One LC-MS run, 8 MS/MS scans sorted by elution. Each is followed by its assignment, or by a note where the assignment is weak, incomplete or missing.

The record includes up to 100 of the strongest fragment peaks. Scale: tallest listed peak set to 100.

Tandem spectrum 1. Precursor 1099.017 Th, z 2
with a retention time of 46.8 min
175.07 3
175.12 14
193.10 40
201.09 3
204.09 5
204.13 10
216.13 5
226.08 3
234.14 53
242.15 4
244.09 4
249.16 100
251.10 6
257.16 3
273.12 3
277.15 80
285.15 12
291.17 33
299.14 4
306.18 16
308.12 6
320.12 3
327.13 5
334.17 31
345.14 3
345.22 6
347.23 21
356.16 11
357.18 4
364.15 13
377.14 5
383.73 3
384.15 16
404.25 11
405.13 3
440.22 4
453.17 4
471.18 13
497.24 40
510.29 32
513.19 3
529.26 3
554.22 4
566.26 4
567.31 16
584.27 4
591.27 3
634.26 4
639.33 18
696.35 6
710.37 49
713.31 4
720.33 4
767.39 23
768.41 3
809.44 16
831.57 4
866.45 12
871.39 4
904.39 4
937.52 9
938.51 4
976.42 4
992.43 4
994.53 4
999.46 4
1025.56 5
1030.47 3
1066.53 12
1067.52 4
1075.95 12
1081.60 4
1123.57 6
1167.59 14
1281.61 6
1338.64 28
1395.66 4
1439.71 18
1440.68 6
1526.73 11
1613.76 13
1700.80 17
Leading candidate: [+57.0215]-IYYSSSTGNTEQVAEYISK (favoured)
Peak assignments:
y2-H2O 216.13
y2 234.14
internal TGN 273.12
a2 306.18
b2 334.17
internal NTE 345.14
y3 347.23
internal EQV 357.18
internal AEY 364.15
b3 497.24
y4 510.29
b4-H2O 566.26
b4 584.27
y5 639.33
y6 710.37
y7 809.44
y9 1066.53
y10 1167.59
y12 1338.64
y13 1439.71
y14 1526.73
y15 1613.76
y16 1700.80

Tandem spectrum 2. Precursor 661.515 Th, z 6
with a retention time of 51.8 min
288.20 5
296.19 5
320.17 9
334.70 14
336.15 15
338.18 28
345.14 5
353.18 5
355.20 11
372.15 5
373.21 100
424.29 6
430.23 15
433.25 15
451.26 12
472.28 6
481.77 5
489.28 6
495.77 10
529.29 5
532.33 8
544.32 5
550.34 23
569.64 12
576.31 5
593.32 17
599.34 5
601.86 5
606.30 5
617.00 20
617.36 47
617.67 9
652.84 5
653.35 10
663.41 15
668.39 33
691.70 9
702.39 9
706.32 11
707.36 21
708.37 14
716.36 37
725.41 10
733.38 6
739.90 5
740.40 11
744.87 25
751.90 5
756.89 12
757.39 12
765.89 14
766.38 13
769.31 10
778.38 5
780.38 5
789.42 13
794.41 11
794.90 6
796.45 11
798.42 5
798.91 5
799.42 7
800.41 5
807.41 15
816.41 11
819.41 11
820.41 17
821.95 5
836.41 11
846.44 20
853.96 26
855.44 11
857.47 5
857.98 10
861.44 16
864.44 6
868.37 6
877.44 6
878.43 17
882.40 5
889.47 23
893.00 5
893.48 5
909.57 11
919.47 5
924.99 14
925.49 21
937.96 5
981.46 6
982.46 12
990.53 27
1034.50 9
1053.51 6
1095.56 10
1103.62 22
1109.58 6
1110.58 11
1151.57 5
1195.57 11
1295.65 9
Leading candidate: VHTIVISTQHAEDVTNEQIAADLM[+15.9949]EH[+57.0215]VIKPVVPEK (favoured) / VHTIVISTQHAEDVTNEQIAADLM[+15.9949]E[+57.0215]HVIKPVVPEK (outside chance)
The fragments leave the site open.
Peak assignments, assuming the first:
internal PVV 296.19
b3-H2O 320.17
y6 2+ 334.70
b3 338.18
internal TNE 345.14
y3-H2O 355.20
internal NEQ 372.15
y3 373.21
internal KPVV 424.29
internal ISTQ 430.23
b4-H2O 433.25
b4 451.26
y4 472.28
b9-NH3 2+ 481.77
b5-H2O 532.33
b5 550.34
y14 3+ 569.64
y15 3+ 593.32
y10 2+ 601.86
y16 3+ 617.00
b6 663.41
y6 668.39
b13-H2O 2+ 707.36
b13 2+ 716.36
y12 2+ 739.90
y19 3+ 740.40
b14-H2O 2+ 756.89
b14-NH3 2+ 757.39
b14 2+ 765.89
y13 2+ 796.45
b15-H2O 2+ 807.41
b15 2+ 816.41
y14-CH4SO 2+ 821.95
y14 2+ 853.96
y15-CH4SO 2+ 857.47
b16-H2O 2+ 864.44
b24 3+ 878.43
y15 2+ 889.47
y16-CH4SO 2+ 893.00
y8 909.57
y16 2+ 924.99
y16 2+ isotope 925.49
b17 2+ 937.96

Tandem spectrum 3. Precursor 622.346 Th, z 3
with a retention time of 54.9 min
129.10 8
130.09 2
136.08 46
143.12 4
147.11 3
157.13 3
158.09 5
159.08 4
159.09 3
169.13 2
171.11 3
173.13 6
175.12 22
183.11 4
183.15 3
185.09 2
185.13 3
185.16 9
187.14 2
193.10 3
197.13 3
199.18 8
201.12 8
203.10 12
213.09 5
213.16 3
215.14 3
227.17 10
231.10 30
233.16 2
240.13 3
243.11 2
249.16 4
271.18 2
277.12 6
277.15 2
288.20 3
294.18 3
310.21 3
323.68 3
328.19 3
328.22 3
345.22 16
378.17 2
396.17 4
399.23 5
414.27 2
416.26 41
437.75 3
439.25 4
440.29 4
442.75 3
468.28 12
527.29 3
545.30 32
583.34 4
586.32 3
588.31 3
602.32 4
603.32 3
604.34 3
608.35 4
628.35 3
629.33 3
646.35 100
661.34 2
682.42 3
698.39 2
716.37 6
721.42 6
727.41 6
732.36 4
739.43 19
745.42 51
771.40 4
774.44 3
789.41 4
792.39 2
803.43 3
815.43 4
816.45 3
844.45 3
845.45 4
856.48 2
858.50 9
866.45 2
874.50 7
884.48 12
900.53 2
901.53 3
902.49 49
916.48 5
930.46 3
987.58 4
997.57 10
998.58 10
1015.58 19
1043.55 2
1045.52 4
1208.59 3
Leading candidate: [+57.0215]-ISM[+15.9949]LAVVGYLVTEAGIR (uncertain)
Peak assignments:
imm(Y) 136.08
a1 143.12
internal LA-CO 157.13
y1-NH3 158.09
b1 171.11
internal VT-CO 173.13
y1 175.12
internal VT-H2O 183.11
internal LA 185.13
internal LV-CO 185.16
internal VT 201.12
internal TE-CO 203.10
internal TE-H2O 213.09
internal LV 213.16
internal TE 231.10
b2-H2O 240.13
internal YL-CO 249.16
y2-NH3 271.18
internal YL 277.15
y2 288.20
y6 2+ 323.68
y3 345.22
y4-NH3 399.23
y4 416.26
y5-H2O 527.29
y5 545.30
y6 646.35
y7-H2O 727.41
y7 745.42
b8 844.45
y8 858.50

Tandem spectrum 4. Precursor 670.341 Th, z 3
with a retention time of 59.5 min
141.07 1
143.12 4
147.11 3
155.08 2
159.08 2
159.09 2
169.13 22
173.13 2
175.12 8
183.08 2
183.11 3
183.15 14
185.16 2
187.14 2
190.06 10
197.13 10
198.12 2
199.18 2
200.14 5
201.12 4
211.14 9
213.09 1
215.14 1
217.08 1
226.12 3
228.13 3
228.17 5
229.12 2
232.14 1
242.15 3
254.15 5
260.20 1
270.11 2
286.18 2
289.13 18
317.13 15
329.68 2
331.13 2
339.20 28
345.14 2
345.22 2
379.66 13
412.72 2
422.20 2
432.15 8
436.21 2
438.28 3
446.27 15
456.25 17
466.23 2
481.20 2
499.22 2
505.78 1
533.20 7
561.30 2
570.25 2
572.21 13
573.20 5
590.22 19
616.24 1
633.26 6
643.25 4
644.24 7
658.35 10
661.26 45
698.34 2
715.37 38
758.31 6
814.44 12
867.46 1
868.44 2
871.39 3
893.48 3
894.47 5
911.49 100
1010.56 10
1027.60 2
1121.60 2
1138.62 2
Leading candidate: [+57.0215]-C[+57.0215]VDTGAPIQVPVGPDTLGR (favoured)
Peak assignments:
internal TG-H2O 141.07
internal GP 155.08
internal TG 159.08
internal VP-CO 169.13
y1 175.12
internal PI-CO 183.15
internal TL-CO 187.14
a1 190.06
internal VP 197.13
internal QV-CO 200.14
internal PI 211.14
internal PD 213.09
internal TL 215.14
internal DT 217.08
internal GAP 226.12
internal QV 228.13
y2 232.14
internal IQ 242.15
internal PVG 254.15
internal GPD 270.11
a2 289.13
b2 317.13
y6 2+ 329.68
internal PIQ 339.20
internal DTGA 345.14
y3 345.22
b3 432.15
y4 446.27
y9 2+ 456.25
internal PVGPD 466.23
y10 2+ 505.78
b4 533.20
y5 561.30
b5-H2O 572.21
b5 590.22
a6 633.26
b6-H2O 643.25
y6 658.35
b6 661.26
y7-NH3 698.34
y7 715.37
b7 758.31
y8 814.44
b8 871.39
y9-H2O 893.48
y9-NH3 894.47
y9 911.49
y10 1010.56
y11-NH3 1121.60
y11 1138.62

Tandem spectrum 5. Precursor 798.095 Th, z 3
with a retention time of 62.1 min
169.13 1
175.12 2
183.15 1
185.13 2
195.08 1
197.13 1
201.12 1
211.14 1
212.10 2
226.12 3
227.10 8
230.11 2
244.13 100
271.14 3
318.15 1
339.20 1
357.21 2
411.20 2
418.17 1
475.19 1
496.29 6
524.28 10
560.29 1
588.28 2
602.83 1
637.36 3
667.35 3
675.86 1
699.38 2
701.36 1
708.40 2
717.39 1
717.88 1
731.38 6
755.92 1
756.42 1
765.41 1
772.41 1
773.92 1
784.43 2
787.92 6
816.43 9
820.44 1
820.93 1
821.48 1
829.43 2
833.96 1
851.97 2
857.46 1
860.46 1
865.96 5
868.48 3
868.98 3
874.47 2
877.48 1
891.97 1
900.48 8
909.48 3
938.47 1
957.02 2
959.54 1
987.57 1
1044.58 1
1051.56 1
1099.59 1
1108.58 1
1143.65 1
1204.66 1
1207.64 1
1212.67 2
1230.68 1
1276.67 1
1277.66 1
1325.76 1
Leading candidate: AAQM[+15.9949]GILALMVH[+57.0215]EQLGVSLLPQ (outside chance) / AAQM[+15.9949]GILALMVHE[+57.0215]QLGVSLLPQ (outside chance)
The fragments leave the site open.
Peak assignments, assuming the first:
internal LP-CO 183.15
internal LA 185.13
internal SL 201.12
internal LP 211.14
y2-H2O 226.12
y2-NH3 227.10
y2 244.13
b3 271.14
internal M[+15.9949]GI 318.15
y3-H2O 339.20
y3 357.21
b5-CH4SO 411.20
b4 418.17
b5 475.19
b6-CH4SO 524.28
b6 588.28
b7-CH4SO 637.36
b7 701.36
b8-CH4SO 708.40
b8 772.41
b9-NH3 868.48
b17-H2O 2+ 909.48
y17 2+ 959.54
y11 1277.66

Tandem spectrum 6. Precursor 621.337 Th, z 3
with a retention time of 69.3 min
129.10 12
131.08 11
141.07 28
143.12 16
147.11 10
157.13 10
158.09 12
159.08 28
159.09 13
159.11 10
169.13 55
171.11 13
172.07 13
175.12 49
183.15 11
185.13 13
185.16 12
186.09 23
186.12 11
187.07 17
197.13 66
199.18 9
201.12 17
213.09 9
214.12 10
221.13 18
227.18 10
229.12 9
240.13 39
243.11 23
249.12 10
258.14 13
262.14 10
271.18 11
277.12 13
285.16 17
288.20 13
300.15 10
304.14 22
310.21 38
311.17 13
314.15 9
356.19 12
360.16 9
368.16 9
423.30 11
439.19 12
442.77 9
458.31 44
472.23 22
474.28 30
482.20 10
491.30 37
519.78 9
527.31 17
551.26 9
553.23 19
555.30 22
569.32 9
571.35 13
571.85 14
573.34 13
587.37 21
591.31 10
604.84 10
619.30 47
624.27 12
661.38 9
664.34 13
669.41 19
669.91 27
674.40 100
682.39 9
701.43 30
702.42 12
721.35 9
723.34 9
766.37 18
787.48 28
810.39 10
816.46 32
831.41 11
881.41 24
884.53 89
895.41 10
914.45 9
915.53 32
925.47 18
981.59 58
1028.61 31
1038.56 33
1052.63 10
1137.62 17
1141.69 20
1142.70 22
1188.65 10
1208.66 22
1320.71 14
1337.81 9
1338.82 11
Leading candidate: ASVANVDH[+15.9949]APPLSIWLR (favoured)
Peak assignments:
a2 131.08
b2-H2O 141.07
y1-NH3 158.09
b2 159.08
imm(W) 159.09
y1 175.12
b3-H2O 240.13
b3 258.14
y2-NH3 271.18
internal VAN 285.16
y2 288.20
b4-H2O 311.17
internal VDH[+15.9949] 368.16
internal VDH[+15.9949]A 439.19
y7 2+ 442.77
y3 474.28
internal NVDH[+15.9949] 482.20
y8 2+ 491.30
y4 587.37
y5 674.40
y6 787.48
b9 881.41
y7 884.53
y8 981.59
y9 1052.63
y10-NH3 1188.65
y11 1320.71

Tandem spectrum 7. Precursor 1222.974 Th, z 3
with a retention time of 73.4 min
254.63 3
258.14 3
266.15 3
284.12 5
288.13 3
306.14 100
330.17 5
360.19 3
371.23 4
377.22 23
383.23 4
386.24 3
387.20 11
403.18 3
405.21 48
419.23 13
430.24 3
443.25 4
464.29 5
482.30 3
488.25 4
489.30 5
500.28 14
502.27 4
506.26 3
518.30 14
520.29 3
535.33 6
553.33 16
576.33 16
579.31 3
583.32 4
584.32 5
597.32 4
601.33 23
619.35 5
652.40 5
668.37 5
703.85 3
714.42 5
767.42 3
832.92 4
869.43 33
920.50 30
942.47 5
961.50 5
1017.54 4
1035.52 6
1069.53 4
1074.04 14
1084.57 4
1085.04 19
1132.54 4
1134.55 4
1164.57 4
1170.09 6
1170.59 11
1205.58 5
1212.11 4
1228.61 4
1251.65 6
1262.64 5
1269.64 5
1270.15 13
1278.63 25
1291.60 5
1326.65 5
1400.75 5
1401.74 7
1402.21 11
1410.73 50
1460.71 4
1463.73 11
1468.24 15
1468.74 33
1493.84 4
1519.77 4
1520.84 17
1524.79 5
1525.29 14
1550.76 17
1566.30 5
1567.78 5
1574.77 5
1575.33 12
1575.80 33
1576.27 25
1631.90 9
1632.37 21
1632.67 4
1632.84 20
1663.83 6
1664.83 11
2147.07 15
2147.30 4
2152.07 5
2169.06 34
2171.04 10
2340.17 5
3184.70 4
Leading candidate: SFAVLTLDPALTVAVPEGTVISGKNEDGSTVSGTALK + a sodium ion in place of a proton (+21.982 Da) (site open) (probable)
Organism: Phaeodactylum tricornutum
Peak assignments:
internal GTV 258.14
internal DPA 284.12
b3-H2O 288.13
b3 306.14
internal TVAV 371.23
a4 377.22
internal PALT 383.23
b4-H2O 387.20
b4 405.21
internal LTLD 443.25
y5 489.30
b5-H2O 500.28
b5 518.30
internal PALTVA 553.33
y6 576.33
b6-H2O 601.33
b6 619.35
b7-H2O 714.42
y10 920.50
y11-H2O 1017.54
y11 1035.52
y22 2+ 1085.04
y23 2+ 1134.55
y12 1164.57
y24 2+ 1170.09
y24 2+ isotope 1170.59
y26 2+ 1270.15
y13 1278.63
y29-H2O 2+ 1401.74
y29-NH3 2+ 1402.21
y29 2+ 1410.73
y15 1463.73
y30 2+ 1468.24
y30 2+ isotope 1468.74
y31 2+ 1524.79
y31 2+ isotope 1525.29
y16 1550.76
y32-H2O 2+ 1566.30
y32 2+ 1575.33
y17 1663.83
y17 isotope 1664.83
y22-NH3 2152.07
y22 2169.06

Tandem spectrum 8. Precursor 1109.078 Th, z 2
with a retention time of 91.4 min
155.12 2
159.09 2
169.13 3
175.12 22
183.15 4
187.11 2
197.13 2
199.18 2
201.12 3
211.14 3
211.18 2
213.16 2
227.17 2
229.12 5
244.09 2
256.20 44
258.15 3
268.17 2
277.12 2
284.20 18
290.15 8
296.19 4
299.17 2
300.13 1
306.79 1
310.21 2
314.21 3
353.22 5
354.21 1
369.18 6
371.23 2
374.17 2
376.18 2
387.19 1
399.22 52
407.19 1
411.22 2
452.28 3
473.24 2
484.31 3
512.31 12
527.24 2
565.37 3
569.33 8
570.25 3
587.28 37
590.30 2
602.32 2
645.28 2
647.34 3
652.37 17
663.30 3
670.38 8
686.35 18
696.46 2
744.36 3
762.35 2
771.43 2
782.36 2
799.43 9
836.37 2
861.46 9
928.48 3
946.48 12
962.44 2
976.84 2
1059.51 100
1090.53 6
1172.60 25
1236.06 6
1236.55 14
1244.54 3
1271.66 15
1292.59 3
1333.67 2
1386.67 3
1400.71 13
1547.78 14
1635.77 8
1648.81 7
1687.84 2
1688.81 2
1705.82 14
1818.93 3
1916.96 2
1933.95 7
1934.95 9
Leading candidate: [+57.0215]-LIDLGTFEVIPFEVPAEDR (favoured)
Peak assignments:
internal VP-CO 169.13
y1 175.12
internal IP-CO 183.15
internal VP 197.13
internal ID-CO 201.12
internal IP 211.14
internal VI 213.16
internal ID 229.12
a2 256.20
internal VPA 268.17
internal FE 277.12
b2 284.20
y2 290.15
internal VIP 310.21
a3 371.23
internal PFE 374.17
internal DLGT 387.19
b3 399.22
internal PFEV 473.24
a4 484.31
b4 512.31
b5 569.33
y5-NH3 570.25
y5 587.28
b6-H2O 652.37
b6 670.38
y6 686.35
b7-H2O 799.43
b8-H2O 928.48
b8 946.48
y8 962.44
y9 1059.51
y10 1172.60
y11 1271.66
y12 1400.71
y13 1547.78
y14 1648.81
y15-H2O 1687.84
y15-NH3 1688.81
y15 1705.82
y16 1818.93
y17 1933.95
y17 isotope 1934.95

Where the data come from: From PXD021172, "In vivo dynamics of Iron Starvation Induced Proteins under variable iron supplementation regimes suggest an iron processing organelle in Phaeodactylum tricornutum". The sample analysed here came from Phaeodactylum tricornutum. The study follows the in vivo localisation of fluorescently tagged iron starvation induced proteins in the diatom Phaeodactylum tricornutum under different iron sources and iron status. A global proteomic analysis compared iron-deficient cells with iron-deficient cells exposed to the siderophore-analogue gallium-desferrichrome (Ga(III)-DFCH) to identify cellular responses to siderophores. Experimental condition: material: cells. Protein cleavage by trypsin. Instrument of acquisition: Q Exactive Plus.